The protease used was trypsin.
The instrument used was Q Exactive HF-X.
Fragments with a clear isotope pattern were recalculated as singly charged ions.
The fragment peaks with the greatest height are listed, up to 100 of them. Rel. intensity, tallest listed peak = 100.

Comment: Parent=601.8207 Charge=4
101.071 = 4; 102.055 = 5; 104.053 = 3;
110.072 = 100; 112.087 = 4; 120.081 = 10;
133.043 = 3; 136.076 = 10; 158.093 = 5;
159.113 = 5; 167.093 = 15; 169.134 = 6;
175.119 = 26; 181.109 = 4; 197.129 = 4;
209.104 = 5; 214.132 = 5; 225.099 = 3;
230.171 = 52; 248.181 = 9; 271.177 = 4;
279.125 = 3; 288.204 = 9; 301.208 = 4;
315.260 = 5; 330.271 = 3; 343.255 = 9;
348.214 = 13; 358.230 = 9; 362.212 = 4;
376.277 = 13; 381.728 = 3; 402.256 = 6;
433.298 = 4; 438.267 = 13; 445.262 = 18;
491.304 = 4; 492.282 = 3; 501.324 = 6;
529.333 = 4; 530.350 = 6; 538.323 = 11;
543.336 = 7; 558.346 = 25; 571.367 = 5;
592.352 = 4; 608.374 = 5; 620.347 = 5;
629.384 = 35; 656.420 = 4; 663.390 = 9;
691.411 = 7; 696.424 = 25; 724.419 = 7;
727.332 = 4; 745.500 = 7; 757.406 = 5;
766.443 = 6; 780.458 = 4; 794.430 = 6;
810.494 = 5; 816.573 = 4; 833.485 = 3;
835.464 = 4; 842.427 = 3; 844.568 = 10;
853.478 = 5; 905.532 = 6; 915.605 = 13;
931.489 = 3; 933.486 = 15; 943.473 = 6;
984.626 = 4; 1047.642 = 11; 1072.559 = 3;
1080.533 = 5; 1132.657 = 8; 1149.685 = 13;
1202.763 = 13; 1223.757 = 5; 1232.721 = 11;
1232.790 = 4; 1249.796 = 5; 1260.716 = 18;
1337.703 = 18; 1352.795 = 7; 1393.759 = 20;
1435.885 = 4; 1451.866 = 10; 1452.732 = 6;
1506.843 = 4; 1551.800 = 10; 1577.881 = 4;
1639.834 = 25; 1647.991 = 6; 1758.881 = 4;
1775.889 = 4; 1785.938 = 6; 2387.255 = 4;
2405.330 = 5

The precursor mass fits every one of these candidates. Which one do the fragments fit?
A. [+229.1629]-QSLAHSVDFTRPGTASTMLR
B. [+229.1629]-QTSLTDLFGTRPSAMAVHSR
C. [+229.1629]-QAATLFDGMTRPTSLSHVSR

It is A, [+229.1629]-QSLAHSVDFTRPGTASTMLR. For the b and y ions, the match counts are 13 for A, 2 for B and 2 for C.

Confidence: 0.99
Ions assigned: {"101.071": "imm. Q", "104.053": "imm. M", "110.072": "imm. H", "112.087": "imm. R-NH3", "120.081": "imm. F", "158.093": "y(1)-NH3", "175.119": "y(1)", "230.171": "intact tag", "271.177": "y(2)-NH3", "288.204": "y(2)", "358.230": "b(1)", "445.262": "b(2)", "530.350": "a(3)", "558.346": "b(3)", "629.384": "b(4)", "766.443": "b(5)", "835.464": "b(6)-H2O", "853.478": "b(6)", "933.486": "y(9)", "1072.559": "y(10)-NH3", "1337.703": "y(12)", "1452.732": "y(13)", "1551.800": "y(14)", "1775.889": "y(16)"}